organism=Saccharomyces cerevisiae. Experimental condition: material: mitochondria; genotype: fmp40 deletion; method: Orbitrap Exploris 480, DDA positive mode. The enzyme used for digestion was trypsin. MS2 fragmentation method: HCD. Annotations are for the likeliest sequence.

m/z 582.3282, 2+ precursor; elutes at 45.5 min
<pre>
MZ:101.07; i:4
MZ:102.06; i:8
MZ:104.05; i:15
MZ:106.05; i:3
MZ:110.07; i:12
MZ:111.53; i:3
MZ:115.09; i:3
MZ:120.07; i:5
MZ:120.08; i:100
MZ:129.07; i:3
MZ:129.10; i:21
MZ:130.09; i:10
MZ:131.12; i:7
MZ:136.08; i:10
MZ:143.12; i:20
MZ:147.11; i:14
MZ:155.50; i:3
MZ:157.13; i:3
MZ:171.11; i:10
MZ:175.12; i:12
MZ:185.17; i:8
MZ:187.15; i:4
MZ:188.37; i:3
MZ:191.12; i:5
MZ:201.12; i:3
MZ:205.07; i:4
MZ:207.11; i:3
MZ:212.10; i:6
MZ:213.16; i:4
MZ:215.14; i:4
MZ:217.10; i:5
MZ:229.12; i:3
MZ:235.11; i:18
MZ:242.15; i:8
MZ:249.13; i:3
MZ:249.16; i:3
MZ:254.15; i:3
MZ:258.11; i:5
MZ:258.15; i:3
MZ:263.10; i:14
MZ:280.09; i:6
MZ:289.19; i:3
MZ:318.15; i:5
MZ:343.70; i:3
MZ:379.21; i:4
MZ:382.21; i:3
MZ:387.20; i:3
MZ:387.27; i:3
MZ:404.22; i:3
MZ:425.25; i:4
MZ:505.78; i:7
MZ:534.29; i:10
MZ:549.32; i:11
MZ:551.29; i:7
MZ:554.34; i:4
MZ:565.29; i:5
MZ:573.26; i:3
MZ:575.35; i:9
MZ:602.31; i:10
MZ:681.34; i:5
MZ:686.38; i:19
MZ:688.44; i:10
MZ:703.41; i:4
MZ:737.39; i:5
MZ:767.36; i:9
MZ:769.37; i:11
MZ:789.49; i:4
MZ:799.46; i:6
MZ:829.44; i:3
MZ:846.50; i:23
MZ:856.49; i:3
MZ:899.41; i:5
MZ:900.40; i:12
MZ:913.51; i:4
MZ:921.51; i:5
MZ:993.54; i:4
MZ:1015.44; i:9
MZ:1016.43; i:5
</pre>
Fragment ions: y1 at 175.12, y3 at 387.27, y5 at 575.35, y6 at 688.44, y7 at 789.49, y8 at 846.50, y9 at 993.54, b2 at 171.11, b3 at 318.15, b3-CH4SO at 254.15, a2 at 143.12, immonium M at 104.05
Rank 1: GIM(+15.99)GTLSTIVR
Match probability: 0.99
Intensity explained: 19% | Measured neutral mass: 1162.642 Da | Order not shown by the fragments: G1-I2, S7-T8, I9-V10